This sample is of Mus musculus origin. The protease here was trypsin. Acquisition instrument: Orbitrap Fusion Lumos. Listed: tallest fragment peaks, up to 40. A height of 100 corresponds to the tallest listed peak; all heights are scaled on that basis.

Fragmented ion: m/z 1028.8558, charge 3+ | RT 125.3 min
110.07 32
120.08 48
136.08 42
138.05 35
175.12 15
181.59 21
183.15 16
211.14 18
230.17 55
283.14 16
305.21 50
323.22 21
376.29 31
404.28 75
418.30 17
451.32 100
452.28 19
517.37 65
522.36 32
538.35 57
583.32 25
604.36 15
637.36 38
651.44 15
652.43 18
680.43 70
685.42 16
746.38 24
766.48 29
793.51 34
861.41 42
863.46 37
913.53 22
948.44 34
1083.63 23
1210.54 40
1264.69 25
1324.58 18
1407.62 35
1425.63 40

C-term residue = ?
That is lysine (K).

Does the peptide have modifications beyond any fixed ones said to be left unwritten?
Yes. What should be reported: a TMTpro tag on the N-terminus and a TMTpro tag on K21.

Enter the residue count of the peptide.
Residues: 21.

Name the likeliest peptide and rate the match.
[TMTpro]-FMYDSFDNTYQATIGIDFLSK[TMTpro], 99%

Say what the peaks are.
120.08  Imm-F
136.08  Imm-Y
305.21  cleaved tag
451.32  y(1)
452.28  b(1)
538.35  y(2)
583.32  b(2)
651.44  y(3)
746.38  b(3)
861.41  b(4)
913.53  y(5)
948.44  b(5)
1083.63  y(7)
1210.54  b(7)
1324.58  b(8)
1407.62  b(9)-H2O
1425.63  b(9)

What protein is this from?
Ras-related protein Rab-6A (Rab6a, P35279), residues 33 to 53; it is shared, with other genes numbering 1.